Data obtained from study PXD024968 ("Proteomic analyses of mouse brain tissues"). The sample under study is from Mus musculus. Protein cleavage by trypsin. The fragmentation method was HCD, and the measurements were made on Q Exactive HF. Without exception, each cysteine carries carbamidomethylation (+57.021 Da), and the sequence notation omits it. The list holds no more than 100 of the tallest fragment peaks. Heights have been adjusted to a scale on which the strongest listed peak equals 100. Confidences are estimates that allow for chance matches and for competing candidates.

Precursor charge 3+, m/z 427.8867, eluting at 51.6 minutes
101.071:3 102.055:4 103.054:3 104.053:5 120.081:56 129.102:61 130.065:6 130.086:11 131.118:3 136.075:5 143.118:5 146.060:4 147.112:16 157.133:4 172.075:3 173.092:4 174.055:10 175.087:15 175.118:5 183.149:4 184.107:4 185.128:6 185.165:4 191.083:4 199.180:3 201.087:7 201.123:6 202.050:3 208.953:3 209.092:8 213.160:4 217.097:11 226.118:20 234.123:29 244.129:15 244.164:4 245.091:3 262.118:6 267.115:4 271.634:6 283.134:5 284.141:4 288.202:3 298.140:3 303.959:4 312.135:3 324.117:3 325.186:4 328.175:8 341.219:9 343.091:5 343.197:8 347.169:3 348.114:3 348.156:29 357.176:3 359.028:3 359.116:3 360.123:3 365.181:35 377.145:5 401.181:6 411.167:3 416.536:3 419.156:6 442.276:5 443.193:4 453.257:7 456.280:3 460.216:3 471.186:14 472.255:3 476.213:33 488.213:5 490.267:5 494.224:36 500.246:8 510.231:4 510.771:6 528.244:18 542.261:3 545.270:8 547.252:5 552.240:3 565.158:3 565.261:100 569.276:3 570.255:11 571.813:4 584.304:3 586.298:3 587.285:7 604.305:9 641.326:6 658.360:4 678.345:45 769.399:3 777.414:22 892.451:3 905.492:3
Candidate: NFDKVLAEW(+31.99)K (fairly confident, 90%)
Modifications: dioxidation on W9
Elemental formula: C59H88N14O18
Error: -1.4 ppm
Explained intensity: 66%
Precursor neutral mass: 1280.638 Da
Residues whose order the peaks leave open: none
Annotation: 565.261 y4, 129.102 y1-H2O, 120.081 immonium F, 678.345 y5, 494.224 y3, 365.181 y2, 476.213 y3-H2O, 234.123 a2, 348.156 y2-NH3, 777.414 y6, 147.112 y1, 244.129 internal DK, 130.086 y1-NH3, 604.305 b5, 343.197 internal DKV, 453.257 y7++, 201.087 internal AE, 587.285 b5-NH3, 641.326 precursor++, 419.156 internal AEW(+31.99), 185.128 internal LA, 262.118 b2, 510.771 y8++, 490.267 internal FDKV, 283.134 y4++, 488.213 b4-NH3, 377.145 b3, 547.252 y4-H2O, 102.055 immonium E, 213.160 internal VL, 173.092 internal AE-CO, 157.133 internal LA-CO, 185.165 internal VL-CO, 456.280 internal DKVL, 584.304 y9++, 586.298 b5-H2O, 245.091 b2-NH3, 347.169 y2-H2O